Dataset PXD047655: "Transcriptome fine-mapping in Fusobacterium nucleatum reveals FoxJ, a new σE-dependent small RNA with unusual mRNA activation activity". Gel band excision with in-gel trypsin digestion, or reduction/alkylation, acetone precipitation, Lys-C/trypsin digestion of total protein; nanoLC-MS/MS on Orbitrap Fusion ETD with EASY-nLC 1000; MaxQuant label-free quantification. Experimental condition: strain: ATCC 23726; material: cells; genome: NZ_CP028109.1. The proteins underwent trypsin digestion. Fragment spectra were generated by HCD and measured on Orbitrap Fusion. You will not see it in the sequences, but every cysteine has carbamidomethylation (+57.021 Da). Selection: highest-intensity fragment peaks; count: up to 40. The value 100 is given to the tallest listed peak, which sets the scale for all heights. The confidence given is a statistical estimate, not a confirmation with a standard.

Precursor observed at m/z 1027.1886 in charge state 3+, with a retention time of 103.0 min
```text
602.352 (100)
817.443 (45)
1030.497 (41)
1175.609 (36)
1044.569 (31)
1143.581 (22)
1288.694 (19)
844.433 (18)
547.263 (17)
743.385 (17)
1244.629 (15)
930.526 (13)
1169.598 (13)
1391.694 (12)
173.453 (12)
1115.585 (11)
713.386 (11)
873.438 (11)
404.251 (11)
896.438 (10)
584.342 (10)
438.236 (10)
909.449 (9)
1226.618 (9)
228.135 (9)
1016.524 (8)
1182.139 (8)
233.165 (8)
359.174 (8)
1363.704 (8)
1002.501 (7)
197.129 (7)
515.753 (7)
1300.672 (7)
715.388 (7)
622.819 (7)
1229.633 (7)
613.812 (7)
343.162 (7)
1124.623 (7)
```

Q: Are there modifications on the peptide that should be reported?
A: The answer is no.

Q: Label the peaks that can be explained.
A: y4 404.251 | y6 +PT 602.352 | y8 +SQ 817.443 | y9 +I 930.526 | y10 +N 1044.569 | y11 +M 1175.609 | y12 +L 1288.694 | b4 547.263 | b6 +PV 743.385 | b7 +T 844.433 | b9 +GE 1030.497 | b9^2 515.753 | b10 +I 1143.581 | b11 +T 1244.629 | b11^2 622.819 | b12 +F 1391.694 | b16^2 896.438 | y6-H2O 584.342 | y7-NH3 713.386 | y19-H2O^2 1016.524 | b11-H2O 1226.618 | b11-H2O^2 613.812 | a6 715.388 | a9 1002.501 | a10 1115.585 | a12 1363.704 | internal PV 197.129 | internal NI 228.135 | internal PTGS 343.162 | internal LMN 359.174

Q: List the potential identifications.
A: FQRDPVTGEITFTNNALMNISQPTGSIK (99%)

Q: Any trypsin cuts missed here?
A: 1; cleavage was missed after R3.

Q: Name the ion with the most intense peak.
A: m/z 602.352 = y6; the last 6 residues (PTGSIK), charge 1+.

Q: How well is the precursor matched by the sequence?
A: The calculated m/z is 1027.1888, so the error is -0.2 ppm.